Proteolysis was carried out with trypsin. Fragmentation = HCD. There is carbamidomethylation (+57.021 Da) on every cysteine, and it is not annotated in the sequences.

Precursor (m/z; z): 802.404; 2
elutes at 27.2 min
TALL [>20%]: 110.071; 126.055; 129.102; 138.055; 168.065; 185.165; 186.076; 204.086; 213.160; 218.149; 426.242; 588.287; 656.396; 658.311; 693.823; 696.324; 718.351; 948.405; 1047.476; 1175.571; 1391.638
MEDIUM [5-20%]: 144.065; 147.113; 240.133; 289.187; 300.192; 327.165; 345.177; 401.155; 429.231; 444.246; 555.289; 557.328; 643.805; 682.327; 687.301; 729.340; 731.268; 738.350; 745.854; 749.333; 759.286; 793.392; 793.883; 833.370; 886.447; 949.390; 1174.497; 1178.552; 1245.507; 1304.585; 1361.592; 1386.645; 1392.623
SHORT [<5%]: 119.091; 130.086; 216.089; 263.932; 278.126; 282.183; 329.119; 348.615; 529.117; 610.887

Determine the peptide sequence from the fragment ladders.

The precursor is at m/z 802.404, its charge is 2+, and its neutral mass is 1602.793 Da.

y series, read from the C-terminus, starting from water plus a proton (19.018):
y1 147.113: +128.095 = K
y2 218.149: +71.036 = A
y3 289.187: +71.038 = A
y4 426.242: +137.055 = H
y5 555.289: +129.047 = E
y6 718.351: +163.062 = Y
y7 833.370: +115.019 = D
y8 948.405: +115.035 = D
y9 1047.476: +99.071 = V
y10 1175.571: +128.095 = K
y12 1391.638: +216.067 = maybe D + T, or E + S; order not shown
Going from the last y ion to the whole peptide (MH+): 212.16 = maybe L/I + V; order not shown

The b series is read from the N-terminus and starts from a proton (1.007):
b2 213.160: +212.153 = maybe L/I + V; order not shown
b3 300.192: +87.032 = S
b4 429.231: +129.039 = E
b5 557.328: +128.097 = K
b6 656.396: +99.068 = V
b8 886.447: +230.051 = possibly D + D
b10 1178.552: +292.105 = maybe E + Y; order not shown
b12 1386.645: +208.093 = maybe A + H; order not shown
The gap from the last b ion to the whole peptide (MH+, less water) is 199.15, which corresponds to maybe A + K; order not shown

Result: [212.153]SEKVDDYEHAAK, incomplete where a mass is shown.

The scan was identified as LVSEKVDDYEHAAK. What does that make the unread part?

LV weighs 212.152, for the gap of 212.153.
Whole peptide: calculated 1602.789 Da, measured 1602.793.

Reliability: 0.99
What each peak is: [(147.113, "y1 +K"), (218.149, "y2 +A"), (289.187, "y3 +A"), (426.242, "y4 +H"), (555.289, "y5 +E"), (718.351, "y6 +Y"), (833.370, "y7 +D"), (948.405, "y8 +D"), (1047.476, "y9 +V"), (1175.571, "y10 +K"), (588.287, "y10(2+)"), (1391.638, "y12 +SE"), (696.324, "y12(2+)"), (745.854, "y13(2+) +V"), (213.160, "b2 +LV"), (300.192, "b3 +S"), (429.231, "b4 +E"), (557.328, "b5 +K"), (656.396, "b6 +V"), (886.447, "b8 +DD"), (1178.552, "b10 +YE"), (658.311, "b11(2+) +H"), (1386.645, "b12 +A"), (693.823, "b12(2+)"), (729.340, "b13(2+) +A"), (129.102, "y1-H2O"), (130.086, "y1-NH3"), (643.805, "y11-H2O(2+)"), (282.183, "b3-H2O"), (185.165, "a2"), (793.392, "precursor-H2O(2+)"), (793.883, "precursor-NH3(2+)"), (327.165, "internal SEK-H2O"), (345.177, "internal SEK"), (444.246, "internal VSEK"), (110.071, "imm. H")]